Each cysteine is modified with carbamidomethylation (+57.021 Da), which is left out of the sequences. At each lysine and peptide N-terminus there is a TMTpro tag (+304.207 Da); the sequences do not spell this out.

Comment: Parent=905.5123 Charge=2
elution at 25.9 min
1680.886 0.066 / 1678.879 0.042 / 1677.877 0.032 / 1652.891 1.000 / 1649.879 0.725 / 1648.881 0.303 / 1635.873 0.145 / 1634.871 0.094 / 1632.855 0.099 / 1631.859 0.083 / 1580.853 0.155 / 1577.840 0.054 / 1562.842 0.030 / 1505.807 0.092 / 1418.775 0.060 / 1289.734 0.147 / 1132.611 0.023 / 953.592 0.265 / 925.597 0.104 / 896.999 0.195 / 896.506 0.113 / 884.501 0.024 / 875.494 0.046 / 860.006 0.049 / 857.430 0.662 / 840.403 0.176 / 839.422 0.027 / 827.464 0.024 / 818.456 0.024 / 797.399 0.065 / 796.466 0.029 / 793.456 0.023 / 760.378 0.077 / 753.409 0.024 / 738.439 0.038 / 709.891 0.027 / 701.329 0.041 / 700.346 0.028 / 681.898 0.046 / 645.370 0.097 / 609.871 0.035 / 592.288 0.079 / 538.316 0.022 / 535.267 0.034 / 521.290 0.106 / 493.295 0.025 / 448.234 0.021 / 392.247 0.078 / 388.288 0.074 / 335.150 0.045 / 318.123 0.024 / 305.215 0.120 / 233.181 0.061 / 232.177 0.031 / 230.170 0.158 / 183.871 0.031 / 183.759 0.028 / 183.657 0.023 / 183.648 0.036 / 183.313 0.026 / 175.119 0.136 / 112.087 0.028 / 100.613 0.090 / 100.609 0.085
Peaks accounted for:
* 175.12 = y1 +R
* 335.15 = y2 +C
* 448.23 = y3 +I
* 535.27 = y4 +S
* 592.29 = y5 +G
* 760.38 = y7 +PA
* 857.43 = y8 +P
* 1289.73 = y9 +K
* 645.37 = y9(2+)
* 1418.78 = y10 +E
* 709.89 = y10(2+)
* 392.25 = b1 +S
* 521.29 = b2 +E
* 953.59 = b3 +K
* 609.87 = b6(2+) +PPA
* 681.90 = b8(2+) +GS
* 738.44 = b9(2+) +I
* 818.46 = b10(2+) +C
* 318.12 = y2-NH3
* 839.42 = y8-H2O
* 840.40 = y8-NH3
* 493.30 = a2
* 925.60 = a3
* 896.51 = precursor-H2O(2+)
* 897.00 = precursor-NH3(2+)
* 112.09 = imm. R-NH3
* 305.22 = tag ion
ID: SEKPPAGSICR [0.99]
Molecular formula: C65[13C]14H134N18[15N]4O23S
Precursor mass error: +2.0 ppm
Bond coverage: 9 of 10
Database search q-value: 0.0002
Organism: Homo sapiens
Residues the ladder does not order: P5-A6

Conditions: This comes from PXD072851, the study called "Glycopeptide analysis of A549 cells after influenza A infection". Experimental condition: organism: Homo sapiens; influenza A virus; strain: A549; material: cells; fraction: F14. Digestion of the proteins employed trypsin. Ion dissociation was performed by HCD.